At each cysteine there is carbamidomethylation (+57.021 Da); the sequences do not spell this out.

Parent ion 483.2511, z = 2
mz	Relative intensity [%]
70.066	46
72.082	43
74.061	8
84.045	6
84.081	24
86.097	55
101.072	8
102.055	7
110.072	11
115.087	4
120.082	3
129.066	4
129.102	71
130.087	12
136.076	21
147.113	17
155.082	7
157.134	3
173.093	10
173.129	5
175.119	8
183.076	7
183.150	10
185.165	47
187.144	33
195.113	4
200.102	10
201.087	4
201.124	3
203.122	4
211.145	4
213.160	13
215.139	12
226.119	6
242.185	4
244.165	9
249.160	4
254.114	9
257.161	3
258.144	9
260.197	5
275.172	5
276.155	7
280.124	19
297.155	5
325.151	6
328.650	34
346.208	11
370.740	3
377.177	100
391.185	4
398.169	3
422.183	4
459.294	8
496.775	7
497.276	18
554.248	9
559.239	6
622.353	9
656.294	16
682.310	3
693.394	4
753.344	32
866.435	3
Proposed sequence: VLAQYDEK
Match confidence: 99%
Lower-ranked matches: none
Intensity explained: 56%
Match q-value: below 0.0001
Organism: Mus musculus
Neutral mass: 964.488 Da
Order not fixed by the main ion series: none
Fragment annotation: {"377.18": "y(6)^2", "129.10": "y(1)-18", "86.10": "immonium L/I", "185.17": "a(2)", "72.08": "immonium V", "753.34": "y(6)", "84.08": "immonium K-17", "136.08": "immonium Y", "147.11": "y(1)", "213.16": "b(2)", "130.09": "y(1)-17", "200.10": "int(AQ)", "554.25": "y(4)", "258.14": "y(2)-18", "101.07": "immonium Q", "102.06": "immonium E", "276.16": "y(2)", "84.05": "immonium E-18", "391.19": "y(3)", "682.31": "y(5)", "866.44": "y(7)"}

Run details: Organism of origin: Mus musculus. Digestion: trypsin. MS instrument: Q Exactive HF | fragmentation: HCD.